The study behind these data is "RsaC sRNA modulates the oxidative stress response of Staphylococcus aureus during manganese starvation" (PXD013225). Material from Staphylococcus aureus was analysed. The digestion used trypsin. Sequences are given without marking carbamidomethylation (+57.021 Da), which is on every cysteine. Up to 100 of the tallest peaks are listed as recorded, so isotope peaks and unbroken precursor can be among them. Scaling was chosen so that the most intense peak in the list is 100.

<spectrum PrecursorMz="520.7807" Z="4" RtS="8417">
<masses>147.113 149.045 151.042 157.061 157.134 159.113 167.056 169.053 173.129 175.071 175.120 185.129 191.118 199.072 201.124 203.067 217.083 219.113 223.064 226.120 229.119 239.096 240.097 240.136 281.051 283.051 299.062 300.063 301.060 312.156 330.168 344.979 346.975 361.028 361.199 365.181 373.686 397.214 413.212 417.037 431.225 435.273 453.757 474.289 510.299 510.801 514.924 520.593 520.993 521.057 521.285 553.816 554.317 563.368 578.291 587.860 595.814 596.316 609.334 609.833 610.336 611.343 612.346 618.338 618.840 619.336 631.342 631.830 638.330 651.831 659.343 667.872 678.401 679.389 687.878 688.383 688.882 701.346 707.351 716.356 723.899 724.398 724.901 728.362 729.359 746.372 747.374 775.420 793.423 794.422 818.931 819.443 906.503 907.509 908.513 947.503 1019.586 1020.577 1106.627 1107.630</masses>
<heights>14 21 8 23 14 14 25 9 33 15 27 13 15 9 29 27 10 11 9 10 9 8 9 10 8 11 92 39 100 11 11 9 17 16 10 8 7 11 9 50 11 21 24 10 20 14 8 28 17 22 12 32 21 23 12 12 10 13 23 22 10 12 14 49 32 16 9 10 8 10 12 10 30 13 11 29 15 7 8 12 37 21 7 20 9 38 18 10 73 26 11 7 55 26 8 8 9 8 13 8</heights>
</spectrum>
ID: SDIKTNSVESLLDDKFIR
Confidence in the match: very strong, 99%
PTMs: none | Calculated monoisotopic mass: 2079.0848 Da | Share of listed intensity explained: 43% | Bonds covered: 13 of 17 | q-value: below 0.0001 | Organism: Staphylococcus aureus | Measured neutral mass: 2079.094 Da | Residues the ladder does not order: S1-D2, I3-K4, T5-N6, F16-I17
Annotated peaks: [(175.120, "y1"), (435.273, "y3"), (563.368, "y4"), (678.401, "y5"), (793.423, "y6"), (397.214, "y6++"), (906.503, "y7"), (453.757, "y7++"), (1019.586, "y8"), (510.299, "y8++"), (1106.627, "y9"), (553.816, "y9++"), (618.338, "y10++"), (667.872, "y11++"), (818.931, "y14++"), (203.067, "b2"), (659.343, "b6"), (330.168, "b6++"), (746.372, "b7"), (373.686, "b7++"), (775.420, "y6-H2O"), (609.334, "y10-H2O++"), (728.362, "b7-H2O"), (365.181, "b7-NH3++"), (175.071, "a2"), (631.342, "a6"), (431.225, "KTNS internal"), (510.801, "y8++ iso1"), (554.317, "y9++ iso1"), (609.833, "y10-H2O++ iso1"), (610.336, "y10-H2O++ iso2"), (618.840, "y10++ iso1"), (729.359, "b7-H2O iso1"), (747.374, "b7 iso1"), (794.422, "y6 iso1"), (907.509, "y7 iso1"), (908.513, "y7 iso2"), (1107.630, "y9 iso1")]